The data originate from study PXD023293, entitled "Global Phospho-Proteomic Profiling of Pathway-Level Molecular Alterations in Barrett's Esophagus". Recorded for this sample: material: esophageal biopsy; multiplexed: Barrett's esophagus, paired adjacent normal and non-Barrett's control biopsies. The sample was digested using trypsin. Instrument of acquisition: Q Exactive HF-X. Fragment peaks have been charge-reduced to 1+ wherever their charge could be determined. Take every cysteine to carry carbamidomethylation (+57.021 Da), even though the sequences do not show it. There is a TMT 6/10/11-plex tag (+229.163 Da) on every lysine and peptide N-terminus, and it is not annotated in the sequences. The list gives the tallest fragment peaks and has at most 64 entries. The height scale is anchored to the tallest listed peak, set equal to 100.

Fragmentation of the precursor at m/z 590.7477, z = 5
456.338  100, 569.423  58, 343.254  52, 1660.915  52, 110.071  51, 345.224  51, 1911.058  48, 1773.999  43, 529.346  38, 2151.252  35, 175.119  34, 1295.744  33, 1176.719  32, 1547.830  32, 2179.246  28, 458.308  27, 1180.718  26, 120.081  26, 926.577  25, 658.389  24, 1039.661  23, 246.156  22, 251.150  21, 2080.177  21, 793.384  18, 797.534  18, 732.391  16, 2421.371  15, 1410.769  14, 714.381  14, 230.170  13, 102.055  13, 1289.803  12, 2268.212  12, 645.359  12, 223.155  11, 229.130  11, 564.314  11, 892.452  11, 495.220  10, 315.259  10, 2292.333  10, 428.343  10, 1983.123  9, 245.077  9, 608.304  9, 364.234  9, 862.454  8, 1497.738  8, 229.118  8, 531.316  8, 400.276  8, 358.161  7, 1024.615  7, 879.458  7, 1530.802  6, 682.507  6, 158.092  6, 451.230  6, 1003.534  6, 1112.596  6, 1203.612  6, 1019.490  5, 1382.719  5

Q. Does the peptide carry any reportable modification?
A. Nope.

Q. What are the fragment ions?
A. 175.12 [y1]; 246.16 [y2]; 345.22 [y3]; 458.31 [y4]; 529.35 [y5]; 658.39 [y6]; 1024.62 [y10]; 1180.72 [y11]; 1295.74 [y12]; 1410.77 [y13]; 1547.83 [y14]; 1660.92 [y15]; 1774.00 [y16]; 1911.06 [y17]; 2268.21 [y20]; 343.25 [b1]; 456.34 [b2]; 569.42 [b3]; 682.51 [b4]; 797.53 [b5]; 926.58 [b6]; 1039.66 [b7]; 1176.72 [b8]; 1289.80 [b9]; 1983.12 [b15]; 2080.18 [b16]; 2179.25 [b17]; 2292.33 [b18]; 2421.37 [b19]; 158.09 [y1-NH3]; 229.13 [y2-NH3]; 1530.80 [y14-NH3]; 315.26 [a1]; 428.34 [a2]; 2151.25 [a17]; 223.16 [int. IH-CO]; 229.12 [int. LD]; 245.08 [int. DE]; 251.15 [int. IH]; 358.16 [int. LDE]; 364.23 [int. IHL]; 495.22 [int. DEIH]; 102.06 [imm E]; 110.07 [imm H]; 230.17 [intact tag]

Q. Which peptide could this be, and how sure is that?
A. LIILDEIHLLHDDRGPVLEALVAR, 0.99

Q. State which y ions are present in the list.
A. y1, y2, y3, y4, y5, y6, y10, y11, y12, y13, y14, y15, y16, y17 and y20.

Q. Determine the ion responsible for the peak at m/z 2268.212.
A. The ion y20 gives the peak at m/z 2268.212; it corresponds to the last 20 residues (DEIHLLHDDRGPVLEALVAR), charge 1+.